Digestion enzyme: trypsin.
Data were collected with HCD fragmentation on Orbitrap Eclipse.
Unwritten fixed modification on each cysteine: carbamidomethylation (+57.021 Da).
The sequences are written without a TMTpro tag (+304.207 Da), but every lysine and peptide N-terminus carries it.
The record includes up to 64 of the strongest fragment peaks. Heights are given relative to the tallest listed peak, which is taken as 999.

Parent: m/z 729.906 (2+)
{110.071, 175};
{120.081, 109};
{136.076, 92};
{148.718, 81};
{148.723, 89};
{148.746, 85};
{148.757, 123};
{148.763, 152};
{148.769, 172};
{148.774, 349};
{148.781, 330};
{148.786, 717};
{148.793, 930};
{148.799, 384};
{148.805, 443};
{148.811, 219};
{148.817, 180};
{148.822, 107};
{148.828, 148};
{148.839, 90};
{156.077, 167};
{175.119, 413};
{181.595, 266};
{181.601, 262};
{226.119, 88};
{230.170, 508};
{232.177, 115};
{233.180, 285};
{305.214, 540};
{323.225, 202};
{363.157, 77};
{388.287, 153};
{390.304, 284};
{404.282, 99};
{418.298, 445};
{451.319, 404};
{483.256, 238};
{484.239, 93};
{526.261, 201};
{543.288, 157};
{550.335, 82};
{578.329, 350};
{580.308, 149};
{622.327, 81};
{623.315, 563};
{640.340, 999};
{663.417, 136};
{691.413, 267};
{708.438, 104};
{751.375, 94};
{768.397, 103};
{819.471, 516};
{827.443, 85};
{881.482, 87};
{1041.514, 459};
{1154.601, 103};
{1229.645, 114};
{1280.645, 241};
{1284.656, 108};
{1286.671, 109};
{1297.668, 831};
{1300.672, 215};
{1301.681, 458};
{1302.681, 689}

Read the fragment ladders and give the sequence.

For precursor m/z 729.906 and charge 2+: neutral mass 1457.797 Da.

y ladder (C-terminus first), start = water + proton (19.018):
y1 175.119: +156.101 = R
y? 543.288: +368.169 = an unread stretch
y? 640.340: +97.052 = P
y? 768.397: +128.057 = Q
y? 881.482: +113.085 = L/I
y? 1041.514: +160.032 = C(+57.02)
What is left from the last y ion to MH+: 417.29 = L/I with the terminal +304.21

The b ladder begins at 1.007 (a proton) and is read from the N-terminus:
b1 418.298: +417.291 = L/I with the terminal +304.21
b2 578.329: +160.031 = C(+57.02)
b3 691.413: +113.084 = L/I
b4 819.471: +128.058 = Q

Result: LCLQP<368.169>R, incomplete where a mass is shown. I and L are not distinguished.

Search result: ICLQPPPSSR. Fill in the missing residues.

The gap of 368.169 is PPSS, calculated 368.170.
Calculated mass 1457.799 Da; observed 1457.797 Da.

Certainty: 99%
Fragment assignments:
m/z 640.340: y6
m/z 623.315: y6-NH3
m/z 305.214: intact tag
m/z 819.471: b4
m/z 1041.514: y9
m/z 418.298: b1
m/z 175.119: y1
m/z 578.329: b2
m/z 390.304: a1
m/z 691.413: b3
m/z 526.261: y5-NH3
m/z 543.288: y5
m/z 663.417: a3
m/z 768.397: y7
m/z 751.375: y7-NH3
m/z 881.482: y8
m/z 550.335: a2
m/z 622.327: y6-H2O